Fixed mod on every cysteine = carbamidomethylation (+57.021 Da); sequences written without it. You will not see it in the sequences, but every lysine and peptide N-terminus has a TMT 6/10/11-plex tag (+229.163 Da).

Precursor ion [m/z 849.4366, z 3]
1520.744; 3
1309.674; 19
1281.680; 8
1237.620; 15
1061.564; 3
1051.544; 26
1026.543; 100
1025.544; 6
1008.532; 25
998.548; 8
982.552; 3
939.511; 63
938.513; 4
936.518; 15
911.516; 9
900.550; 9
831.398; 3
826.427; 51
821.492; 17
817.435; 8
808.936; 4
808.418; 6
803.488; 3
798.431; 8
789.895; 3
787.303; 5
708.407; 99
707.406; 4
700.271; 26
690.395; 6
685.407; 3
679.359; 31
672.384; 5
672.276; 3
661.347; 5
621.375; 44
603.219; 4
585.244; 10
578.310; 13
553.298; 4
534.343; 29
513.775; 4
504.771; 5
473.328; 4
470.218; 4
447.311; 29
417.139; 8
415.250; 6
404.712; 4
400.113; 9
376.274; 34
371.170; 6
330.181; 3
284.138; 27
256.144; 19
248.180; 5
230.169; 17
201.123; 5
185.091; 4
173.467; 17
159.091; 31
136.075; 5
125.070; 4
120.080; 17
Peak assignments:
376.274 y1 +K
447.311 y2 +A
534.343 y3 +S
621.375 y4 +S
708.407 y5 +S
821.492 y6 +I
936.518 y7 +D
1051.544 y8 +D
1237.620 y9 +W
1520.744 y11 +PW
415.250 b2 +GQ
578.310 b3 +Y
679.359 b4 +T
826.427 b5 +F
939.511 b6 +L
1026.543 b7 +S
1309.674 b9 +PW
690.395 y5-H2O
803.488 y6-H2O
661.347 b4-H2O
808.418 b5-H2O
1008.532 b7-H2O
798.431 a5
911.516 a6
998.548 a7
1281.680 a9
185.091 SP internal
201.123 LS internal
256.144 PW-CO internal
284.138 PW internal
371.170 SPW internal
417.139 WDD internal
470.218 PWW internal
585.244 PWWD internal
603.219 WWDD internal
700.271 PWWDD internal
120.080 imm. F
136.075 imm. Y
159.091 imm. W
230.169 cleaved tag
Rank 1: GQYTFLSPWWDDISSSAK
Assignment confidence: 99%
Alternatives: n/a
PTMs: only the fixed ones; Chemical formula: C113[13C]8H174N24[15N]2O34; Monoisotopic mass: 2545.2895 Da; Mass error: -0.6 ppm; Intensity explained: 87%; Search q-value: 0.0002; From protein: Serine/threonine-protein kinase-like protein (CTHT_0055480, G0SC09); Precursor neutral mass: 2545.288 Da; Residues whose order the peaks leave open: G1-Q2, P8-W9

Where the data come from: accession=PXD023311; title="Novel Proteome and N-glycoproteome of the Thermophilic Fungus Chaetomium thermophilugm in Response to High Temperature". The sample was prepared from Thermochaetoides thermophila. Conditions of this sample: strain: CGMCC 3.17990; material: mycelium; medium: CCM medium; time: 3 days growth; temperature: 30, 50 and 55 °C mixed in one TMT set; fraction: 14. Protease used: trypsin. Spectra were recorded on Q Exactive Plus using HCD fragmentation.